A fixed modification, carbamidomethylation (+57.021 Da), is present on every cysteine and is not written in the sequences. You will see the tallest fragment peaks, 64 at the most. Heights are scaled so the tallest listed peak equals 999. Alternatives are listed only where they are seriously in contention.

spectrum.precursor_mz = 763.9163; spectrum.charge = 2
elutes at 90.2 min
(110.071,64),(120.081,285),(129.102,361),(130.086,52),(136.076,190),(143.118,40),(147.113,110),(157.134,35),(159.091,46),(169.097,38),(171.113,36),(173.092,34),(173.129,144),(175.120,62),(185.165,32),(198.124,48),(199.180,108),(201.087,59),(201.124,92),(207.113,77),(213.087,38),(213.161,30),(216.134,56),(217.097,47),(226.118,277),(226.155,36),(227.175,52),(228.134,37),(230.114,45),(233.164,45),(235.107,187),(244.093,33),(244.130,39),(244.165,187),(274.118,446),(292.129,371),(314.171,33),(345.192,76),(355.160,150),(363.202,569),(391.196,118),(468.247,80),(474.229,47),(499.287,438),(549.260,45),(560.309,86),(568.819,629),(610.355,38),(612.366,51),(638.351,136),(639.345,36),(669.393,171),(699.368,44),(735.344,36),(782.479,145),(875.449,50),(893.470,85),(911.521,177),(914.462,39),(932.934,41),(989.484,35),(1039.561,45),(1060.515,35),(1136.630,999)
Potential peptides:
1. FSGVPQELGLPSAPK (confidence 99%)
Monoisotopic mass: 1525.8140 Da; Cleavages seen: 10 of 14; Neutral mass: 1525.818 Da; Order not shown by the fragments: F1-S2, P5-Q6, P11-A13
Marked peaks: 147.113 [y1]; 244.165 [y2]; 499.287 [y5]; 612.366 [y6]; 669.393 [y7]; 782.479 [y8]; 911.521 [y9]; 1136.630 [y11]; 568.819 [y11(2+)]; 235.107 [b2]; 292.129 [b3]; 391.196 [b4]; 129.102 [y1-H2O]; 130.086 [y1-NH3]; 226.155 [y2-H2O]; 560.309 [y11-NH3(2+)]; 638.351 [y13-NH3(2+)]; 217.097 [b2-H2O]; 274.118 [b3-H2O]; 207.113 [a2]; 363.202 [a4]; 143.118 [internal LG-CO]; 169.097 [internal AP]; 171.113 [internal LG]; 198.124 [internal PQ-CO]; 226.118 [internal PQ]; 244.130 [internal SGV]; 355.160 [internal PQE]; 468.247 [internal PQEL]; 120.081 [immonium F]

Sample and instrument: Peptides were generated by digestion with trypsin.